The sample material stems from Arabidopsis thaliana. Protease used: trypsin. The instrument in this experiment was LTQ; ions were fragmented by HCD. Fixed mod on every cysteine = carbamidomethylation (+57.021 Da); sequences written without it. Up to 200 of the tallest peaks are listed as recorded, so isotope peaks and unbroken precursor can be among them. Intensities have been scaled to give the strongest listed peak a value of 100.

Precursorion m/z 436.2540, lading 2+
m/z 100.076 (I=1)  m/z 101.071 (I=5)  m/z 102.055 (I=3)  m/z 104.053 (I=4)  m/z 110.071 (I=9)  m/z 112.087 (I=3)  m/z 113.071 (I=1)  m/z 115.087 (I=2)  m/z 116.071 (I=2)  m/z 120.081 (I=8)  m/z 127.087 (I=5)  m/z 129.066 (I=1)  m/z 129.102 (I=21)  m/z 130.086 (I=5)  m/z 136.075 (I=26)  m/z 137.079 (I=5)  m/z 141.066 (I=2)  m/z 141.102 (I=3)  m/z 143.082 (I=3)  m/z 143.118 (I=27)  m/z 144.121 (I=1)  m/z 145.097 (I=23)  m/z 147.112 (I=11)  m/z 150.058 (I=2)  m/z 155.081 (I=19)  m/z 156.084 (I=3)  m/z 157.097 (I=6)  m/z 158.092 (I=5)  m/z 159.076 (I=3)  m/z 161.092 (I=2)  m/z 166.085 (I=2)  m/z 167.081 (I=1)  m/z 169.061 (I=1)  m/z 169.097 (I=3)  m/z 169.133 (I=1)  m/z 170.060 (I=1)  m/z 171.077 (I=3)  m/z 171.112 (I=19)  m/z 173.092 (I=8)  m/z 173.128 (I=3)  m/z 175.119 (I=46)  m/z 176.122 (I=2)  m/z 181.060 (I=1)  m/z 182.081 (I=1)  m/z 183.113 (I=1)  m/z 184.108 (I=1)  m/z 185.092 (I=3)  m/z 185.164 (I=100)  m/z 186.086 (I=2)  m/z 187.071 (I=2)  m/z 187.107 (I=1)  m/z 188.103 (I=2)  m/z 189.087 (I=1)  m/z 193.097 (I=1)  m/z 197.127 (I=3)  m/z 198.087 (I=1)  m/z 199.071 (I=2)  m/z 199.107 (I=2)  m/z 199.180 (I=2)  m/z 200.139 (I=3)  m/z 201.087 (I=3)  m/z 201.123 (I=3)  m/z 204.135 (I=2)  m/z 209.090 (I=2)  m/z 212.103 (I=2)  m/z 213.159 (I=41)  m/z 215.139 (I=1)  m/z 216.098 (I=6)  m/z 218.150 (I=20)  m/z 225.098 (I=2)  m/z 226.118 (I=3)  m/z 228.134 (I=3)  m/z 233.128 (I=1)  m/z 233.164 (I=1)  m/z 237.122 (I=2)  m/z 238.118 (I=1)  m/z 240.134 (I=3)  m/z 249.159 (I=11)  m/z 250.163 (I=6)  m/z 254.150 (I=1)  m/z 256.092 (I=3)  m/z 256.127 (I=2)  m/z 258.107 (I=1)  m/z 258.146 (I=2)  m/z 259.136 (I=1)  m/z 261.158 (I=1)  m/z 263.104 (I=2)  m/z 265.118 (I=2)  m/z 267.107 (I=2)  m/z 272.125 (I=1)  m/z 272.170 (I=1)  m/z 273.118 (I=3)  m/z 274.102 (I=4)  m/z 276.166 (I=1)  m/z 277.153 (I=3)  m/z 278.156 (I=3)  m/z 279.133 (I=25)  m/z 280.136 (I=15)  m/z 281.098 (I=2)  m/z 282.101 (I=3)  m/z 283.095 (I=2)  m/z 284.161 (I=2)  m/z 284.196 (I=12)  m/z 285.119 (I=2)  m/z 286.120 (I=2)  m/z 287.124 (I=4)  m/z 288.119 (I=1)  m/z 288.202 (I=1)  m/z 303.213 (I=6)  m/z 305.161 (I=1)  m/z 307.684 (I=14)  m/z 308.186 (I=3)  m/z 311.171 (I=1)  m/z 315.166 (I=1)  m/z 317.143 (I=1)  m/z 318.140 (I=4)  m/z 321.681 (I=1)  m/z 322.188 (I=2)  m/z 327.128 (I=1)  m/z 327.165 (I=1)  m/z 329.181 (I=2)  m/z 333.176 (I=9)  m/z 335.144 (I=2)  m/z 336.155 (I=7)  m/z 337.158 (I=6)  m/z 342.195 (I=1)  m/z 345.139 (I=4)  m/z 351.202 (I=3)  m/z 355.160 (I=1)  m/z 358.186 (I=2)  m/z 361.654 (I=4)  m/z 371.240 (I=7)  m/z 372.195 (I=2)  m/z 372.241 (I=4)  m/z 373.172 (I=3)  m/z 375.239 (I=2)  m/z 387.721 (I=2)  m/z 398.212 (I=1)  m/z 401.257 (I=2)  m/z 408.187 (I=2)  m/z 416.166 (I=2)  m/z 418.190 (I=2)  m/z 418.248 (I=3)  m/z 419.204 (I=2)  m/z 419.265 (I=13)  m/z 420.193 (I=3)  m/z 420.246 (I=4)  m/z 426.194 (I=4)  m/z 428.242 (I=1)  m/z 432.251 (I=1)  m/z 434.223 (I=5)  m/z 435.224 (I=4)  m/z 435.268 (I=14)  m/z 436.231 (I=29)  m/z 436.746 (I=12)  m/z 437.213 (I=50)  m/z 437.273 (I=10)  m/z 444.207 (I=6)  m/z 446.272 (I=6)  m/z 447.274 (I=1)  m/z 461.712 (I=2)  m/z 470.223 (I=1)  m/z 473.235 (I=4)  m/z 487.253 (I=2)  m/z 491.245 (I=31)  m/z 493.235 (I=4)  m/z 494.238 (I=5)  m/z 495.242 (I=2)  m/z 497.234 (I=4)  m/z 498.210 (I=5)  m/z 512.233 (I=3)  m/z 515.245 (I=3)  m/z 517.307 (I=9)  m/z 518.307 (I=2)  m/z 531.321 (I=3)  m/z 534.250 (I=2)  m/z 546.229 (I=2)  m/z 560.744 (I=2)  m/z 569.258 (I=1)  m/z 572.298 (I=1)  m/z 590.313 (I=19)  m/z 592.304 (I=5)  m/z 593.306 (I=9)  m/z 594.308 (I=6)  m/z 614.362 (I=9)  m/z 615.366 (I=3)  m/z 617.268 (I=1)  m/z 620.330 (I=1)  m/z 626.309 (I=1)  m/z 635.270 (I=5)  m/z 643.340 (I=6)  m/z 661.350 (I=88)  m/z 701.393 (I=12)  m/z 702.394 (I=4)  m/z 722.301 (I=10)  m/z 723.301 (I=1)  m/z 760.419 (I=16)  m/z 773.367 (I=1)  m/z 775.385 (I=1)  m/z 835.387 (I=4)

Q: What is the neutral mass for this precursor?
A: M = (m/z − 1.00728) × 2 = 870.493 Da.

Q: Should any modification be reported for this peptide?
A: No, nothing to report.

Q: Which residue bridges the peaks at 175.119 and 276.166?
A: That is a gap of 101.047, so it matches threonine (T) (residue mass 101.048).

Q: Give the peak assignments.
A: 175.12 y1, 276.17 y2, 446.27 y4, 517.31 y5, 614.36 y6, 307.68 y6²⁺, 701.39 y7, 351.20 y7²⁺, 171.11 b2, 258.15 b3, 158.09 y1-NH3, 259.14 y2-NH3, 342.20 y7-H2O²⁺, 240.13 b3-H2O, 143.12 a2, 112.09 imm(R-NH3), 144.12 a2 iso1, 176.12 y1 iso1, 308.19 y6²⁺ iso1, 447.27 y4 iso1, 518.31 y5 iso1, 615.37 y6 iso1, 702.39 y7 iso1

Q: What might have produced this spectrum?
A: AVSPAAVTR - 98%

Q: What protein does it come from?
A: GRR1-like protein 1 (GRH1, Q9ZR12), residues 51 to 59.

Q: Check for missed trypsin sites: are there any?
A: Count: 0.

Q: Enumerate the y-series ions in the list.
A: y1, y2, y4, y5, y6 and y7.